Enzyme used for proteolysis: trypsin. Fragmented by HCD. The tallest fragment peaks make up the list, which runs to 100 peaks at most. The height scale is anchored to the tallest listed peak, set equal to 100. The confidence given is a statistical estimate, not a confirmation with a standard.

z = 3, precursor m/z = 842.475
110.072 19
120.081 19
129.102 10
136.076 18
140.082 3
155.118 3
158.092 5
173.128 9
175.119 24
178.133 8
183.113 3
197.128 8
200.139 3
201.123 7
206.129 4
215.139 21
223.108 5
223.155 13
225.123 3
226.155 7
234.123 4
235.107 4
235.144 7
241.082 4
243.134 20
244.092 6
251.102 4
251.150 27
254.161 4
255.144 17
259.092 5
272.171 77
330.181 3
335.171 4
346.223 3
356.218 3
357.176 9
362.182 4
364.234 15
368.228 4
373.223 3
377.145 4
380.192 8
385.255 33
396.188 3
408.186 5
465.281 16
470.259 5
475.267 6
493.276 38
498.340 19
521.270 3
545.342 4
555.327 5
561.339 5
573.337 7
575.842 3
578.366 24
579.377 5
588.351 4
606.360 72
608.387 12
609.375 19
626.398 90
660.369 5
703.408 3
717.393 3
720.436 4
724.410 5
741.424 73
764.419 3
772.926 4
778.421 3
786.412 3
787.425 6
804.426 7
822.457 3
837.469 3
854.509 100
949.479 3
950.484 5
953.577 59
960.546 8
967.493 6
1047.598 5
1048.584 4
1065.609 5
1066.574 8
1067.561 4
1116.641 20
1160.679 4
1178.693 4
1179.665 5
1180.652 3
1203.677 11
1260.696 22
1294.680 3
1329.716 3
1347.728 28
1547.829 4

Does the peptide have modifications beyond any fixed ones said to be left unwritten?
None to report.

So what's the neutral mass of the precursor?
Computed: 2524.403 Da. Method: (m/z − 1.00728) × 3.

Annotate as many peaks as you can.
854.509	y_7
626.398	y_5
272.171	y_2
741.424	y_6
606.360	b_5
953.577	y_8
493.276	b_4
385.255	y_3
1347.728	y_12
251.150	int. LH
578.366	a_5
175.119	y_1
1260.696	y_11
215.139	a_2
1116.641	y_9
243.134	b_2
110.072	immonium H
498.340	y_4
609.375	y_5-NH3
120.081	immonium F
136.076	immonium Y
255.144	y_2-NH3
465.281	a_4
364.234	int. LHL
223.155	int. LH-CO
1203.677	y_10
357.176	int. LDQ
173.128	int. SI-CO
380.192	int. ELH
573.337	int. PKFSI
226.155	int. PK
201.123	int. SI
475.267	b_4-H2O
244.092	int. DQ
660.369	int. PKFSIS
223.108	int. SY-CO
158.092	y_1-NH3
1047.598	b_9-H2O
1065.609	b_9
470.259	int. LDQI
588.351	b_5-H2O
1178.693	b_10
235.107	int. FS
368.228	y_3-NH3
251.102	int. SY
362.182	int. ELH-H2O
254.161	y_2-H2O
1547.829	y_14
1160.679	b_10-H2O
1048.584	b_9-NH3
356.218	b_3
225.123	b_2-H2O
1329.716	y_12-H2O
703.408	b_6
373.223	int. PKF
183.113	int. SI-H2O

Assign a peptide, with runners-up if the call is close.
LELHLPKFSISGSYVLDQILPR (confidence 99%)

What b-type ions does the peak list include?
b2, b3, b4, b5, b6, b9 and b10.

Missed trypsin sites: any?
1 skipped, after K7.